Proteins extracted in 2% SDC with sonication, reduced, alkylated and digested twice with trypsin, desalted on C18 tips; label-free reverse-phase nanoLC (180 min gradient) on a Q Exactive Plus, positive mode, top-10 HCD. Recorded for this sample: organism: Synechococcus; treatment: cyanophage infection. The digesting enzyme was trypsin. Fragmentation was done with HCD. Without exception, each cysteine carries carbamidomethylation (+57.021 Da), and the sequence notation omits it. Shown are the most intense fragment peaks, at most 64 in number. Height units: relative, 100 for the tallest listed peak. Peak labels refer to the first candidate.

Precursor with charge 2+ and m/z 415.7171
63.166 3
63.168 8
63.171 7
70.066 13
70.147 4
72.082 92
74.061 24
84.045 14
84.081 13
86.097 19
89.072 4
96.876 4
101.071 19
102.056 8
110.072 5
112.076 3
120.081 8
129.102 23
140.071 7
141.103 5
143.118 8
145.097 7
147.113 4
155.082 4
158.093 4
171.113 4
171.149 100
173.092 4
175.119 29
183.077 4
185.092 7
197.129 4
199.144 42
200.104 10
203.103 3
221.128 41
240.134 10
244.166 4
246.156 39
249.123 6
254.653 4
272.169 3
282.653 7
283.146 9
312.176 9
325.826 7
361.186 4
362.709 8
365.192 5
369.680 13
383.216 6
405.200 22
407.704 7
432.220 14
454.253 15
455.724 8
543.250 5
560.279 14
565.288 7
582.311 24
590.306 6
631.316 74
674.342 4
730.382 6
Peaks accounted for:
175.119 → y1
312.176 → y2
383.216 → y3
454.253 → y4
582.311 → y5
365.192 → y6^2
249.123 → b2
158.093 → y1-17
565.288 → y5-17
283.146 → y5-17^2
74.061 → a1
221.128 → a2
84.045 → imm. Q-17
101.071 → imm. Q
110.072 → imm. H
120.081 → imm. F
Suggested sequence: TFQAAHR
Estimated confidence: 99%
Calculated monoisotopic mass: 829.4195 Da | Backbone bonds with an ion: 6 of 6 | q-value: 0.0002
Likely also present: VVAQADAR (2+), giving b2 199.144, y2 246.156, y3 361.186, y4 432.220, y5 560.279, y6 631.316, y7 730.382